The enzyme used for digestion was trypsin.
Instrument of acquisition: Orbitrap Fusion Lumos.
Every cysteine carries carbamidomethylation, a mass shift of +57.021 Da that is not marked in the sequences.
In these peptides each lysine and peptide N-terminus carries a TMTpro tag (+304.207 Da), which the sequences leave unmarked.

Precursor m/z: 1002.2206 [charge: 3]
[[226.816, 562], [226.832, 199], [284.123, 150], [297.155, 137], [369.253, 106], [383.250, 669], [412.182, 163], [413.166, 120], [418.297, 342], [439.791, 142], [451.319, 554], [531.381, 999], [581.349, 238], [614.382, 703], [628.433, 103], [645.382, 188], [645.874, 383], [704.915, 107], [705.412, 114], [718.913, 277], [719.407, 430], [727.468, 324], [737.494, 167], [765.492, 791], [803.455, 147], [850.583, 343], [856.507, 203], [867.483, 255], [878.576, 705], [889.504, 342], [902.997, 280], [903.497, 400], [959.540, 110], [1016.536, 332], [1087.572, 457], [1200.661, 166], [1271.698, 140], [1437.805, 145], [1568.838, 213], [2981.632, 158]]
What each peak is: int(PAD) 284.123, int(PAQ) 297.155, b(4)++ 383.250, int(PADQ[Deamidated]) 413.166, b(1) 418.297, b(5)++ 439.791, y(1) 451.319, b(2) 531.381, b(8)++ 581.349, y(2) 614.382, b(3) 628.433, b(9)++ 645.874, b(10)++ 719.407, y(3) 727.468, a(4) 737.494, b(4) 765.492, b(12)++ 803.455, a(5) 850.583, y(4) 856.507, b(13)++ 867.483, b(5) 878.576, b(14)++ 902.997, b(14)++ 13C 903.497, b(15)++ 959.540, y(5) 1016.536, y(6) 1087.572, y(7) 1200.661, y(8) 1271.698, b(10) 1437.805
Candidate: LLPHIPADQ[Deamidated]FPAQALACELYK, fairly confident, 95%
PTMs: deamidation on Q9; Error: +0.4 ppm; Share of listed intensity explained: 80%; Bond coverage: 17 of 20; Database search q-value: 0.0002